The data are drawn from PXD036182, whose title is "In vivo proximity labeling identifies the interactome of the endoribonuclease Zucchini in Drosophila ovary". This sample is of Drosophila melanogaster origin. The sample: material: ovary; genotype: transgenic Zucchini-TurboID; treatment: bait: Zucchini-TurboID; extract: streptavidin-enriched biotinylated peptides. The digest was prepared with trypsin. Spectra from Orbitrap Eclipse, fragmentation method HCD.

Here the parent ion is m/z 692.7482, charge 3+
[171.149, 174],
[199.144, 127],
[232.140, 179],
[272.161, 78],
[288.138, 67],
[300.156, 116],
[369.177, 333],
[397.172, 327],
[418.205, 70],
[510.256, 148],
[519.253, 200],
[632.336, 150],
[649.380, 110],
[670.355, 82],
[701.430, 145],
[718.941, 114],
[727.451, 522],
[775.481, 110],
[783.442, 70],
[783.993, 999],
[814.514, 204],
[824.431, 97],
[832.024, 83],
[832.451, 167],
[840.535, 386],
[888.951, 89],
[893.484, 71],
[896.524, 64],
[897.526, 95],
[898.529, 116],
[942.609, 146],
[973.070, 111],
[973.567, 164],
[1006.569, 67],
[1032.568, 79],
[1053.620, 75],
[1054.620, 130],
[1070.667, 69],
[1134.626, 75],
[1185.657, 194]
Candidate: (pyro)-QGDLLLNRIQKLSRVINI
Confidence in the match: confident
Molecular formula: C92H162N28O26; Monoisotopic mass: 2075.2215 Da; Bonds covered: 9 of 17; Protein's organism: Drosophila melanogaster; Residues whose order the peaks leave open: Q1-L4, N7-R8, S13-N17
Fragment ions:
[171.149, 174] unassigned,
[199.144, 127] unassigned,
[232.140, 179] unassigned,
[272.161, 78] unassigned,
[288.138, 67] unassigned,
[300.156, 116] unassigned,
[369.177, 333] a4,
[397.172, 327] b4,
[418.205, 70] unassigned,
[510.256, 148] b5,
[519.253, 200] unassigned,
[632.336, 150] unassigned,
[649.380, 110] unassigned,
[670.355, 82] unassigned,
[701.430, 145] y6,
[718.941, 114] y12-NH3²⁺,
[727.451, 522] y12²⁺,
[775.481, 110] y13-NH3²⁺,
[783.442, 70] unassigned,
[783.993, 999] y13²⁺,
[814.514, 204] y7,
[824.431, 97] unassigned,
[832.024, 83] y14-NH3²⁺,
[832.451, 167] unassigned,
[840.535, 386] y14²⁺,
[888.951, 89] unassigned,
[893.484, 71] b8,
[896.524, 64] unassigned,
[897.526, 95] unassigned,
[898.529, 116] unassigned,
[942.609, 146] y8,
[973.070, 111] b17²⁺,
[973.567, 164] b17²⁺ 13C,
[1006.569, 67] b9,
[1032.568, 79] unassigned,
[1053.620, 75] unassigned,
[1054.620, 130] unassigned,
[1070.667, 69] y9,
[1134.626, 75] b10,
[1185.657, 194] unassigned